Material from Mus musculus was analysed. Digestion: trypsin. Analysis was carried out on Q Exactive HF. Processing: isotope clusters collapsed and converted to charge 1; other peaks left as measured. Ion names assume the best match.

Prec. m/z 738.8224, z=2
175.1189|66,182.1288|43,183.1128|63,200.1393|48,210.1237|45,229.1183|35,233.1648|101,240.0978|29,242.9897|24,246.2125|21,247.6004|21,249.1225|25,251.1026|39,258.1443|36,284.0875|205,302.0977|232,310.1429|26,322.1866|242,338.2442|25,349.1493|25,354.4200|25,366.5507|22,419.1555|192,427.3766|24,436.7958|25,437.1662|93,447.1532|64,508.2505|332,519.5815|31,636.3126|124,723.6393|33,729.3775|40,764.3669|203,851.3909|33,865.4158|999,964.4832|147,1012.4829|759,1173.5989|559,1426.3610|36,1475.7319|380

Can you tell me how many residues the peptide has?
12 residues.

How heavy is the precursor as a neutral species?
1475.630 Da. Working: subtract the proton mass 1.00728 from the m/z, then multiply by 2.

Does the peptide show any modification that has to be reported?
Negative.

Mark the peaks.
175.1189 -> y1; 249.1225 -> internal FT; 284.0875 -> b3-H2O; 302.0977 -> b3; 322.1866 -> y2; 447.1532 -> b4-H2O; 508.2505 -> y4; 636.3126 -> y5; 764.3669 -> y6; 865.4158 -> y7; 1012.4829 -> y8

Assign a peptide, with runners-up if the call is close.
EGDYFTQQGEFR (prob. 99%)

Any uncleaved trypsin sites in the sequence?
None.

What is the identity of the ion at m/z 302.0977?
The peak at m/z 302.0977 comes from b3, that is, the first 3 residues (EGD), charge 1+.

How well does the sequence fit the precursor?
Since the calculated m/z is 738.8231, the error works out to -1.0 ppm.

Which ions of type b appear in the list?
b3.